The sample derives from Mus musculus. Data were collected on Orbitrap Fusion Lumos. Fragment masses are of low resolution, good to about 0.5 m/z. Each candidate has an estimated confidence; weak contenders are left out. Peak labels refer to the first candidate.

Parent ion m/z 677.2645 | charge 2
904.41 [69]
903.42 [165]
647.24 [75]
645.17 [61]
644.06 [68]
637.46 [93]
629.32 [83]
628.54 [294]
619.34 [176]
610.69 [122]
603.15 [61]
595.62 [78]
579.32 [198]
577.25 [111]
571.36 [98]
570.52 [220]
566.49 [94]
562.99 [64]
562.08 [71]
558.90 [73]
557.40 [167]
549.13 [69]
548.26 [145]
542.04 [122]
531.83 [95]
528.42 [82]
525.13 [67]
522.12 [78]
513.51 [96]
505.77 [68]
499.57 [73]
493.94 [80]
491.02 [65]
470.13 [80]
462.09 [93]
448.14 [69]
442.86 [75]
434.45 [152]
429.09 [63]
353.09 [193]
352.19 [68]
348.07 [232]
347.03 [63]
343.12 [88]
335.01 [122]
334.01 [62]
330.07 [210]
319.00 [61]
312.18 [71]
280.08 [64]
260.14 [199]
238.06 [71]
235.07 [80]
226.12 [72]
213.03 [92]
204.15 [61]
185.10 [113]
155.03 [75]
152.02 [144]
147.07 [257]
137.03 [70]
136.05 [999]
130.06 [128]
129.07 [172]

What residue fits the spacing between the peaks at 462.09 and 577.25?
A difference of 115.16 is observed; it matches aspartate (D), residue mass 115.03.

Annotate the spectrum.
147.07 y1; 260.14 y2; 462.09 y4; 577.25 y5; 903.42 y8; 213.03 b2; 548.26 b5; 129.07 y1-H2O; 493.94 y9-H3PO4++; 353.09 b4-H3PO4; 185.10 a2; 628.54 p-H3PO4++; 549.13 b5 isotope; 904.41 y8 isotope

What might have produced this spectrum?
DPGT[Phospho]PNDDSDIK
Estimated confidence: 0.99
Could also be: nothing close

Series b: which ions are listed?
b2 and b5.

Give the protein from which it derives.
B-cell CLL/lymphoma 9 protein (Bcl9, Q9D219), residues 112 to 123.

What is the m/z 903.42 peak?
Ion y8 is the peak at m/z 903.42: the last 8 residues (PNDDSDIK), charge 1+.